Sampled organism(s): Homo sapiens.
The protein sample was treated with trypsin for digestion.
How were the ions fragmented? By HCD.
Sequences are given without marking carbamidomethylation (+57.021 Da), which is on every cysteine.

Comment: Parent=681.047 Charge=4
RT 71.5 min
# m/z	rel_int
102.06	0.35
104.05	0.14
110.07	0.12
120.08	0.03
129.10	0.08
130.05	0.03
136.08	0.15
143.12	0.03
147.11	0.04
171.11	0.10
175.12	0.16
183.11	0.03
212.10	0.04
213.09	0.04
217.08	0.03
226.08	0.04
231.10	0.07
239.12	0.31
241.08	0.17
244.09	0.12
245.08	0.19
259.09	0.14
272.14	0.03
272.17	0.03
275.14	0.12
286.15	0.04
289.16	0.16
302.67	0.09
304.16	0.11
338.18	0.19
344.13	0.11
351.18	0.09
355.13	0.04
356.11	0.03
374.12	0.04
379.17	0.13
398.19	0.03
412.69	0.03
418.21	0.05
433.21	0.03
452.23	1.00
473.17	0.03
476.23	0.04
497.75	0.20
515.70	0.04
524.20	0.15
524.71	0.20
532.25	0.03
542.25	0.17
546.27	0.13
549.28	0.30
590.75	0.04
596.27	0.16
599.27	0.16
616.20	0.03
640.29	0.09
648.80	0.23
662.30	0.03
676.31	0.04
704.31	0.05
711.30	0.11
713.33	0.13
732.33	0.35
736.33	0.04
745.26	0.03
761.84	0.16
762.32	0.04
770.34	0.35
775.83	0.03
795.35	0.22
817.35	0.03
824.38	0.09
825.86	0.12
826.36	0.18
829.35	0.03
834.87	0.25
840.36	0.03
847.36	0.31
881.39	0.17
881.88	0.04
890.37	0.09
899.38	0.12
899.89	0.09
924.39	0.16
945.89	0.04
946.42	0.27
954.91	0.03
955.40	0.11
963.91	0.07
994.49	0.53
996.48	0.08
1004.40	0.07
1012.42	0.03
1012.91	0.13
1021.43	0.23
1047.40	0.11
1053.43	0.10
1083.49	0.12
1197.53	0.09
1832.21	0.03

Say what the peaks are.
102.06 [E immonium], 104.05 [M immonium], 110.07 [H immonium], 175.12 [y1], 212.10 [internal-NP], 217.08 [internal-DE-28], 226.08 [internal-EN-18], 231.10 [internal-EE-28], 239.12 [b2], 241.08 [internal-EE-18], 244.09 [internal-EN], 245.08 [internal-DE], 259.09 [internal-EE], 272.14 [y2-17], 275.14 [b5(2+)], 289.16 [y2], 338.18 [b3], 344.13 [internal-PMD], 351.18 [internal-HVN], 356.11 [internal-DEE-18], 374.12 [internal-DEE], 418.21 [y3], 452.23 [b4], 473.17 [internal-PMDE], 532.25 [b5-17], 542.25 [y9(2+)], 546.27 [y4], 549.28 [b5], 590.75 [y10-17(2+)], 599.27 [y10(2+)], 640.29 [y11-17(2+)], 648.80 [y11(2+)], 662.30 [b6-18], 713.33 [y12(2+)], 732.33 [y6], 761.84 [y13-17(2+)], 770.34 [y13(2+)], 795.35 [b7], 825.86 [y14-18(2+)], 826.36 [y14-17(2+)], 829.35 [y7-18], 834.87 [y14(2+)], 847.36 [y7], 899.38 [y15(2+)], 924.39 [b8], 946.42 [y8], 954.91 [y16-18(2+)], 955.40 [y16-17(2+)], 963.91 [y16(2+)], 1012.42 [y17-18(2+)], 1012.91 [y17-17(2+)], 1021.43 [y17(2+)], 1053.43 [b9], 1083.49 [y9], 1197.53 [y10]

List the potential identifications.
THVNPMDEEENEVNHVN(+0.98)GEQENR
Assignment confidence: 99%

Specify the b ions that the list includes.
b2, b3, b4, b5, b7, b8 and b9.

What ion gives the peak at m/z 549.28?
Ion b5 is the peak at m/z 549.28: the first 5 residues (THVNP), charge 1+.

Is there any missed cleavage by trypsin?
No site was missed.

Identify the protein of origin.
WD repeat-containing protein 48 (WDR48, Q8TAF3), residues 477 to 499.